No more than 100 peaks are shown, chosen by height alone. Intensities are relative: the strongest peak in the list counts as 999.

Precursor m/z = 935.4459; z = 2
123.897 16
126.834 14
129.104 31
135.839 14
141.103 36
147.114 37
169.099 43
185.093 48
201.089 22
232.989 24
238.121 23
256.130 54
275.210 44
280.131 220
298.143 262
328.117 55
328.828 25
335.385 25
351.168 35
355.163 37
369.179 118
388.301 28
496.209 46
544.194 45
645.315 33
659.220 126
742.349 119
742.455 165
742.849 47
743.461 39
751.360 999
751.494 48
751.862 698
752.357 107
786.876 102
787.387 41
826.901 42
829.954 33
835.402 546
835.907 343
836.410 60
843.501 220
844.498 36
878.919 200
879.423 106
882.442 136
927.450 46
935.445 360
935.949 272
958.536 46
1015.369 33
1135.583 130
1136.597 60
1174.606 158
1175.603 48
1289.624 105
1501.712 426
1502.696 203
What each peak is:
147.11  y1 +K
275.21  y2 +K
388.30  y3 +L
742.46  y6 +PQE
843.50  y7 +T
958.54  y8 +D
1174.61  y10 +TD
1289.62  y11 +D
645.32  y11++
1501.71  y13 +PD
751.36  y13++
786.88  y14++ +A
835.40  y15++ +P
878.92  y16++ +S
201.09  b2 +(ac)-AS
298.14  b3 +P
369.18  b4 +A
129.10  y1-H2O
742.35  y13-H2O++
826.90  y15-NH3++
280.13  b3-H2O
351.17  b4-H2O
935.45  prec++
141.10  internal PA-CO
169.10  internal PA
185.09  internal SP
238.12  internal SPA-H2O
256.13  internal SPA
328.12  internal PDD
355.16  internal PQE
496.21  internal PAPDD
544.19  internal PDDTD
659.22  internal PDDTDD
742.85  y13-H2O++ M+1
743.46  y6 M+1
751.86  y13++ M+1
835.91  y15++ M+1
836.41  y15++ M+2
844.50  y7 M+1
879.42  y16++ M+1
935.95  prec++ M+1
1175.60  y10 M+1
Possible sequences:
1. (ac)-ASPAPDDTDDTPQELKK (very high)
Cleavages seen: 12 of 16 | Precursor neutral mass: 1868.877 Da

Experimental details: Organism: Homo sapiens. Cleavage enzyme: trypsin. Fragmented by HCD.